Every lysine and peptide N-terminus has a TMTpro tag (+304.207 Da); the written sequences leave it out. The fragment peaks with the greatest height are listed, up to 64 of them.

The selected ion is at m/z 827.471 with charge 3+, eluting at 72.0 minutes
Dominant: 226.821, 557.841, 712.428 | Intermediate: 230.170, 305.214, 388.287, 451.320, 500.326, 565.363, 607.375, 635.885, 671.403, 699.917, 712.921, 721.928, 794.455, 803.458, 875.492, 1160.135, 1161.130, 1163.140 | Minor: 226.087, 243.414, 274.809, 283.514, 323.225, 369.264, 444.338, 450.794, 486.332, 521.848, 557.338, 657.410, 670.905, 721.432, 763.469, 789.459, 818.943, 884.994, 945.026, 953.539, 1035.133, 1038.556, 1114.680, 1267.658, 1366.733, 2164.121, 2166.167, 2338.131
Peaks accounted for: 451.32 (y1 +K), 565.36 (y2 +N), 712.43 (y3 +F), 875.49 (y4 +Y), 1038.56 (y5 +Y), 1267.66 (y8 +GAT), 1366.73 (y9 +V), 369.26 (b1++ +K), 450.79 (b2++ +Y), 500.33 (b3++ +V), 1114.68 (b4 +D), 557.84 (b4++), 607.38 (b5++ +V), 635.89 (b6++ +G), 671.40 (b7++ +A), 721.93 (b8++ +T), 803.46 (b9++ +Y), 884.99 (b10++ +Y), 712.92 (b8-H2O++), 794.46 (b9-H2O++), 305.21 (whole tag)
Likeliest peptide: KYVDVGATYYFNK
Conf.: 99%
Modified residues: only the fixed ones
Elemental formula: C99[13C]21H181N19[15N]6O30
Theoretical neutral mass: 2479.3933 Da
Explained intensity: 58%
Neutral mass: 2479.391 Da
Termini: one end was not made by the enzyme

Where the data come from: Cleaved with trypsin. The instrument was Orbitrap Fusion Lumos.